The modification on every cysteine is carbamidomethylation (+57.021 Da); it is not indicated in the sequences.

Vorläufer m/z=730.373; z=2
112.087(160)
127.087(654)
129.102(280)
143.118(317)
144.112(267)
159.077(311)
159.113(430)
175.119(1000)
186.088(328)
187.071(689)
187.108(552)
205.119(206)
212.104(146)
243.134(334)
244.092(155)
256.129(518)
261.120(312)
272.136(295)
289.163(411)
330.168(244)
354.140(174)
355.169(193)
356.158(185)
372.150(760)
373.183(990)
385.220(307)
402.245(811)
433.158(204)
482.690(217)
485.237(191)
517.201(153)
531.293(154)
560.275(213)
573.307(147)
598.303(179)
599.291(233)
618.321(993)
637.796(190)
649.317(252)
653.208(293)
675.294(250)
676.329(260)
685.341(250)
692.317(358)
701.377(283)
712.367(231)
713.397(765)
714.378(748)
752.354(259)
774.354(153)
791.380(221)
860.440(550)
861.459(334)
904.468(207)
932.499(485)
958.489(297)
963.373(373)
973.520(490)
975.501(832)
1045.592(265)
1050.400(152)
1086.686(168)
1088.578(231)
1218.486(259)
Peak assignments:
y1-H2O	129.102
a2	159.077
b2	187.071
b3	244.092
b4-H2O	354.140
b4	372.150
b5	485.237
y5-NH3	560.275
y6-NH3	675.294
y6	692.317
y7-NH3	774.354
y7	791.380
y8	904.468
y9-NH3	958.489
y9	975.501
y10	1088.578
ID: DAGQIALVDGDSK(+43.01)K
Posterior probability: 85%
Elemental formula: C60H102N18O24; Calculated mass: 1458.7314 Da; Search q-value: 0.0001; Source protein: Nitrite reductase (nirS, P24474); Species: Pseudomonas aeruginosa

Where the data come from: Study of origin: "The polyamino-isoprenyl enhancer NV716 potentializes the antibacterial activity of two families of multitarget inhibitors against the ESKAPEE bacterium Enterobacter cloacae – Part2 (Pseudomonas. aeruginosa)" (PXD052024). The sample originates from Pseudomonas aeruginosa BWHPSA046. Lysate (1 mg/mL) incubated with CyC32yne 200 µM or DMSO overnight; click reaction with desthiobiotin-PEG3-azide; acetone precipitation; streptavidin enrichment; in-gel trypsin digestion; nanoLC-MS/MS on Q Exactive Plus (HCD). Sample conditions: strain: PAO1; material: total cell lysate; extract: streptavidin enrichment of desthiobiotin-clicked proteins. The sample was digested using trypsin. Acquisition instrument: Q Exactive Plus. The software merged each recognised isotope cluster into one peak at charge 1.